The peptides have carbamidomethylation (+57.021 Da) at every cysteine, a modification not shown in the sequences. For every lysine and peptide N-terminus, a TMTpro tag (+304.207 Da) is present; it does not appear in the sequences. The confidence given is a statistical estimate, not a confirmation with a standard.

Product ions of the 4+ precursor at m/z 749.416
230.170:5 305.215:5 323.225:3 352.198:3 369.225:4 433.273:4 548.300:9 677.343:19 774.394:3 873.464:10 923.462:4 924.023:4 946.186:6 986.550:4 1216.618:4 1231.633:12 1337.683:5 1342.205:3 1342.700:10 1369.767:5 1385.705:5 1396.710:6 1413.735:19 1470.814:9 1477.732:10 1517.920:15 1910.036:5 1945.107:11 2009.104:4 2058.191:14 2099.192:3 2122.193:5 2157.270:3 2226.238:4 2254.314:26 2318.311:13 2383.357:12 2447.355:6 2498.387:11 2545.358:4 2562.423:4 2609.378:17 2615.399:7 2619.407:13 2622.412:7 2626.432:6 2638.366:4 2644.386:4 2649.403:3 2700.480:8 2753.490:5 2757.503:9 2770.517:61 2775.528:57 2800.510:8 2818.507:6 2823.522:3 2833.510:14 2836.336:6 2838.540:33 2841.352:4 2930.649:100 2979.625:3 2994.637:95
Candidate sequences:
#1 QDEPVIVKPM(ox)PGRPNTQNPPR (0.99)
Modified residues: oxidation on M10 | Matched intensity: 42% | Taxon: Rattus norvegicus | Measured neutral mass: 2993.635 Da | Order taken from the database: P9-R13, P14-N18, P19-R21
Peaks accounted for: y(3) (369.225); y(8) (923.462); y(13) (1477.732); y(14) (1910.036); y(15) (2009.104); y(16) (2122.193); y(18) (2318.311); y(19) (2447.355); b(1) (433.273); b(2) (548.300); b(3) (677.343); b(4) (774.394); b(5) (873.464); b(6) (986.550); b(8) (1517.920); b(18) (2626.432); y(3)-NH3 (352.198); y(11)-NH3 (1216.618); y(13)-CH4SO (1413.735); y(15)-CH4SO (1945.107); y(16)-CH4SO (2058.191); y(17)-CH4SO (2157.270); y(18)-CH4SO (2254.314); y(19)-CH4SO (2383.357); y(20)-CH4SO (2498.387); y(20)-NH3 (2545.358); b(18)-CH4SO (2562.423); precursor (2994.637); intact tag (305.215)

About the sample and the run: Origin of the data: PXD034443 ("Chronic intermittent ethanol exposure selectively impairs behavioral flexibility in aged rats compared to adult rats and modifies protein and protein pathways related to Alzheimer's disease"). Species sampled: Rattus norvegicus. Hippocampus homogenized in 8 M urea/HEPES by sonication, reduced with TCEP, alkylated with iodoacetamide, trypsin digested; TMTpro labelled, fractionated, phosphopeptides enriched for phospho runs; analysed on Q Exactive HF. Conditions of this sample: material: hippocampus; time: young adult (8 weeks old at start); tmt mix: ethanol gavage and water gavage rats; fraction: 3. Digestion enzyme: trypsin. Instrument | Q Exactive HF.